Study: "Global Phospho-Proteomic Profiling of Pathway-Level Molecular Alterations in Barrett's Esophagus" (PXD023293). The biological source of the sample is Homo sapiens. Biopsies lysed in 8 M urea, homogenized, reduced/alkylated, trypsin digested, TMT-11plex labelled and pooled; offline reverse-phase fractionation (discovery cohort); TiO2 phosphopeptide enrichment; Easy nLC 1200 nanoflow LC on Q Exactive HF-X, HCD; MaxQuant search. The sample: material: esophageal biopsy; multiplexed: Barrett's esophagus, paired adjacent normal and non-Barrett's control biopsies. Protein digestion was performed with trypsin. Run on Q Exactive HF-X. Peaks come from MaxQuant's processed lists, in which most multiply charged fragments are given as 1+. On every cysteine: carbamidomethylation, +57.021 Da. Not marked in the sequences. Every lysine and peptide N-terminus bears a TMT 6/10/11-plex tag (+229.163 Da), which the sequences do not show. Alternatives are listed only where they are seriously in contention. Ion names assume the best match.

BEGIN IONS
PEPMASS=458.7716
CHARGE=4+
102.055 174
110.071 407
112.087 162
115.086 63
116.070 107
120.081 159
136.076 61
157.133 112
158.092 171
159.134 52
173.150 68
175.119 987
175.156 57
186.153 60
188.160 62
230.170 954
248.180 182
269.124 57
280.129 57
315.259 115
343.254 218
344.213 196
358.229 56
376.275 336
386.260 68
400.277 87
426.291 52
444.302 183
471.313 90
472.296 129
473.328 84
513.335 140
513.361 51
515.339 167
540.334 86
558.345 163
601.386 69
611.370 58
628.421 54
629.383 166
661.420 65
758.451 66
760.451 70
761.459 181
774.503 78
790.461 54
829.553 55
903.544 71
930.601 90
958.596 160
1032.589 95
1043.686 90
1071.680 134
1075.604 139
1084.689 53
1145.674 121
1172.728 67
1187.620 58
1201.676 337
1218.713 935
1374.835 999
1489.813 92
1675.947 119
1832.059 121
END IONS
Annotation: 102.055 Imm-E | 112.087 Imm-R-NH3 | 158.092 y1-NH3 | 175.119 y1 | 230.170 whole tag | 315.259 a1 | 343.254 b1 | 426.291 b2-H2O | 444.302 b2 | 515.339 b3 | 628.421 b4 | 661.420 y3 | 790.461 y4 | 1075.604 y6 | 1187.620 y7-NH3 | 1489.813 y10 | 1832.059 p
ID: LTALEEREKER
Probability correct: 99%
Close rivals: none
PTMs: only the fixed ones
Elemental formula: C73[13C]8H140N20[15N]2O25
Monoisotopic mass: 1831.0569 Da
Explained intensity: 35%
Cleavages seen: 8 of 10
From protein: Spectrin beta chain, non-erythrocytic 2 (SPTBN2, O15020)
Position in protein: 2075-2085
Species: Homo sapiens
Neutral mass: 1831.057 Da